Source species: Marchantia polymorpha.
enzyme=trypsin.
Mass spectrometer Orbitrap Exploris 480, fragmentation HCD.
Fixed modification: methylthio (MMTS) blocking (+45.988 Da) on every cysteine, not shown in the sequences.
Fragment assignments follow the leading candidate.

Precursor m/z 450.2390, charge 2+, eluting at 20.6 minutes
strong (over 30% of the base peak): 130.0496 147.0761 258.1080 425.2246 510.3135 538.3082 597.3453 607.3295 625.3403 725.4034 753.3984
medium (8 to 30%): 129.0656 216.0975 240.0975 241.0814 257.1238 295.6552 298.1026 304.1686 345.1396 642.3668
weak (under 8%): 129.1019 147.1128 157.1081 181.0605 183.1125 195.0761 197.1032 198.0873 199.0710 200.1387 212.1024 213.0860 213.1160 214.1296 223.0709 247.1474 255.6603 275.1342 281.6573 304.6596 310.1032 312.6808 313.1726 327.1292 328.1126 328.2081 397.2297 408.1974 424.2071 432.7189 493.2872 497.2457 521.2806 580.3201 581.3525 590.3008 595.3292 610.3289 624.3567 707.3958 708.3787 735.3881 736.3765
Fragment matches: 129.0656 y1-H2O | 130.0496 y1-NH3 | 147.0761 y1 | 197.1032 b2-NH3 | 198.0873 internal-SQ-H2O | 212.1024 internal-PN | 213.1160 b4(2+) | 214.1296 b2 | 216.0975 internal-SQ | 257.1238 y2-H2O | 258.1080 y2-NH3 | 275.1342 y2 | 304.1686 b6-H2O(2+) | 304.6596 b6-NH3(2+) | 313.1726 b6(2+) | 345.1396 y3-NH3 | 397.2297 a4 | 408.1974 b4-NH3 | 425.2246 b4 | 510.3135 a5 | 521.2806 b5-NH3 | 538.3082 b5 | 597.3453 a6 | 607.3295 b6-H2O | 625.3403 b6 | 725.4034 a7 | 735.3881 b7-H2O | 736.3765 b7-NH3 | 753.3984 b7
Interpretation: RGPNISQQ (very strong)
Calculated mass: 898.4621 Da
Mass error: +1.5 ppm
Matched intensity: 79%
Backbone bonds with an ion: 5 of 7
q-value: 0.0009
Precursor neutral mass: 898.463 Da